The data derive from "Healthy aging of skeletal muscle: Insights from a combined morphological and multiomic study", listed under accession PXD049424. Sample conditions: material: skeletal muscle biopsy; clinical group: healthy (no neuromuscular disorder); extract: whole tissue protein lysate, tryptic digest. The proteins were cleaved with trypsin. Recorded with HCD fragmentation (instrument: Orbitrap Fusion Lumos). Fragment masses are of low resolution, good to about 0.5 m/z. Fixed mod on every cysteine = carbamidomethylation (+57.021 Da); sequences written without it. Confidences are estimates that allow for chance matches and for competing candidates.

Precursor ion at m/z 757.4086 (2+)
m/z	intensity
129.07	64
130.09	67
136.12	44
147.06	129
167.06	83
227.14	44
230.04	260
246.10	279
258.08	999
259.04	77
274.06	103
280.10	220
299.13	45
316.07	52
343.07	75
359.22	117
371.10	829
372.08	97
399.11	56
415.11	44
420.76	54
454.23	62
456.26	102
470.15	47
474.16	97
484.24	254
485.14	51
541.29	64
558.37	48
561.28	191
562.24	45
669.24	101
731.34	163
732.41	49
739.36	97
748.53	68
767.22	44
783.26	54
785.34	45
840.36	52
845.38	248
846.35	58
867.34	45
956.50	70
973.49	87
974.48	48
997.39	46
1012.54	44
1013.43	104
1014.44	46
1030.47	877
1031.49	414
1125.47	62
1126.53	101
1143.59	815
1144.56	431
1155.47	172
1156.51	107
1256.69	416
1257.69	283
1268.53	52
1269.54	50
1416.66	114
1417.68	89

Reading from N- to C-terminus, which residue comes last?
K, that is, lysine.

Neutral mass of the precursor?
The expression (m/z − 1.00728) × 2 evaluates to 1512.803 Da.

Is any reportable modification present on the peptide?
None to report.

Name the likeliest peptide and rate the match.
PCILGQNGISDLVK, probability 99%

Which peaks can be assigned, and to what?
y1-H2O+ 129.07; y1-NH3+ 130.09; y1+ 147.06; a2+ 230.04; y2+ 246.10; b2+ 258.08; a3+ 343.07; y3+ 359.22; b3+ 371.10; b3+ M+1 372.08; y4-H2O+ or a4+ 456.26; y4+ 474.16; b4+ 484.24; b4+ M+1 485.14; b5+ 541.29; y5+ 561.28; y5+ M+1 562.24; b6+ 669.24; y7+ 731.34; y7+ M+1 732.41; prec-H2O++ 748.53; b7+ 783.26; b8+ 840.36; y8+ 845.38; y8+ M+1 846.35; y9-NH3+ 956.50; y9+ 973.49; y9+ M+1 974.48; y10-NH3+ 1013.43; y10-NH3+ M+1 1014.44; y10+ 1030.47; y10+ M+1 1031.49; y11-H2O+ 1125.47; y11-NH3+ 1126.53; y11+ 1143.59; y11+ M+1 1144.56; b11+ 1155.47; b11+ M+1 1156.51; y12+ 1256.69; y12+ M+1 1257.69; b12+ 1268.53; b12+ M+1 1269.54; y13+ 1416.66; y13+ M+1 1417.68

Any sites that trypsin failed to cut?
Missed sites: 0.

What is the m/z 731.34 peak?
Assignment for m/z 731.34: y7+, i.e. the last 7 residues (GISDLVK), charge 1+.